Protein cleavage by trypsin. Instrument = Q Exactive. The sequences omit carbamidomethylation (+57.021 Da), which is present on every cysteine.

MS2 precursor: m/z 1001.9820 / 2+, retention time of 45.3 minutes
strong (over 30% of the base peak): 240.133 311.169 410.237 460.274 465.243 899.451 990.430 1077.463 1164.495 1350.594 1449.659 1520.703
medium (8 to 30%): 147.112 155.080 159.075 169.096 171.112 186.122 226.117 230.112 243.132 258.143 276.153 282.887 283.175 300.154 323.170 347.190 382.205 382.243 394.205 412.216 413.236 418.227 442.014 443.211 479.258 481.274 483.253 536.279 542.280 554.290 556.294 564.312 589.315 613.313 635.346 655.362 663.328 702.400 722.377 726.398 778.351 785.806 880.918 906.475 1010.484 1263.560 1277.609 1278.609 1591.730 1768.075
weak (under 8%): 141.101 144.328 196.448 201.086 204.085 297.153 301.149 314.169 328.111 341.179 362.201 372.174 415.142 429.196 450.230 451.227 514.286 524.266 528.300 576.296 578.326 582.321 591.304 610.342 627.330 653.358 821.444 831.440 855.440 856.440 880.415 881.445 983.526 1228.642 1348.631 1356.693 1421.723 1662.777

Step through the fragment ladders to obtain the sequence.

With a charge of 2+, the precursor at m/z 1001.9820 amounts to 2001.949 Da as a neutral molecule.

y series from the C-terminal end, starting value H2O + H+ (19.018):
y1 147.112: +128.094 = K
y2 276.153: +129.041 = E
y3 347.190: +71.037 = A
y4 418.227: +71.037 = A
y6 576.296: +158.069 = a gap that fits A + S, or G + T (order open)
y7 663.328: +87.032 = S
y8 778.351: +115.023 = D
y10 990.430: +212.079 = a gap that fits D + P (order open)
y11 1077.463: +87.033 = S
y12 1164.495: +87.032 = S
y13 1263.560: +99.065 = V
y14 1350.594: +87.034 = S
y15 1449.659: +99.065 = V
y16 1520.703: +71.044 = A
y17 1591.730: +71.027 = A
y18 1662.777: +71.047 = A
From the last y ion up to MH+: 340.18 = a gap (residues unknown)

b ladder (N-terminus first), start = proton (1.007):
b ion 341.179: +340.172 = a gap (residues unknown)
b ion 412.216: +71.037 = A
b ion 483.253: +71.037 = A
b ion 554.290: +71.037 = A
b ion 653.358: +99.068 = V

These steps get as far as [340.172]AAAVSVSS[212.079]DS[158.069]AAEK, leaving the gaps open.

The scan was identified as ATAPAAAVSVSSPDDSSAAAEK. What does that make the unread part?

Gap 340.172 -> ATAP (340.175)
Gap 212.079 -> PD (212.080)
Gap 158.069 -> SA (158.069)
Total: 2001.949 Da calculated, 2001.949 Da from the precursor.

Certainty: 99%
Peaks accounted for: AP-CO internal at 141.10, y1 at 147.11, b2-H2O at 155.08, SA internal at 159.08, AP internal at 169.10, AV internal at 171.11, AE internal at 201.09, b3-H2O at 226.12, SAA internal at 230.11, APA internal at 240.13, y2-H2O at 258.14, y2 at 276.15, SAAA internal at 301.15, APAA internal at 311.17, b4-H2O at 323.17, PDD internal at 328.11, b4 at 341.18, y3 at 347.19, b5-H2O at 394.21, PAAAV internal at 410.24, b5 at 412.22, SPDD internal at 415.14, y4 at 418.23, b6-H2O at 465.24, b6 at 483.25, b7-H2O at 536.28, b7 at 554.29, y6 at 576.30, b8-H2O at 635.35, b8 at 653.36, y7 at 663.33, b9-H2O at 722.38, y8 at 778.35, b10-H2O at 821.44, y19++ at 880.42, y19++ 13C at 880.92, y10 at 990.43, y11 at 1077.46, y12 at 1164.50, y13 at 1263.56, y14 at 1350.59, y15 at 1449.66, y16 at 1520.70, y17 at 1591.73, y18 at 1662.78